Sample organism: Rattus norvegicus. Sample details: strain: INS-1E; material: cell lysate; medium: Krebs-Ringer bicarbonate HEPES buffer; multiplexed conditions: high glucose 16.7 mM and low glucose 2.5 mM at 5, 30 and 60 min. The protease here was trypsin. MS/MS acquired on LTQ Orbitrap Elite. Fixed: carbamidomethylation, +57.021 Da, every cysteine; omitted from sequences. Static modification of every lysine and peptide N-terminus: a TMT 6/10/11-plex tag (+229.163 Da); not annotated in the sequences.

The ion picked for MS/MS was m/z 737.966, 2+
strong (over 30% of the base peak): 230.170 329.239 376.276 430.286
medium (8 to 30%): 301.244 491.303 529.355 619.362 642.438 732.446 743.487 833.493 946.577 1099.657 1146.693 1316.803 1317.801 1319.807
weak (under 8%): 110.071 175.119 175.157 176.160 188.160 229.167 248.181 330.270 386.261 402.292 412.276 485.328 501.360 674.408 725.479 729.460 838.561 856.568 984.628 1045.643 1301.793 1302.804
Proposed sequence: VTVLTLQDK (0.99)
Mods: only the fixed ones | Chemical formula: C61[13C]8H121N13[15N]2O19 | Bond coverage: 8 of 8 | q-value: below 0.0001
Peaks accounted for: 230.170 = cleaved tag, 301.244 = a1, 329.239 = b1, 376.276 = y1, 402.292 = a2, 412.276 = b2-H2O, 430.286 = b2, 491.303 = y2, 501.360 = a3, 529.355 = b3, 619.362 = y3, 642.438 = b4, 725.479 = b5-H2O, 729.460 = prec-NH3++, 732.446 = y4, 743.487 = b5, 833.493 = y5, 838.561 = b6-H2O, 856.568 = b6, 946.577 = y6, 984.628 = b7, 1045.643 = y7, 1099.657 = b8, 1146.693 = y8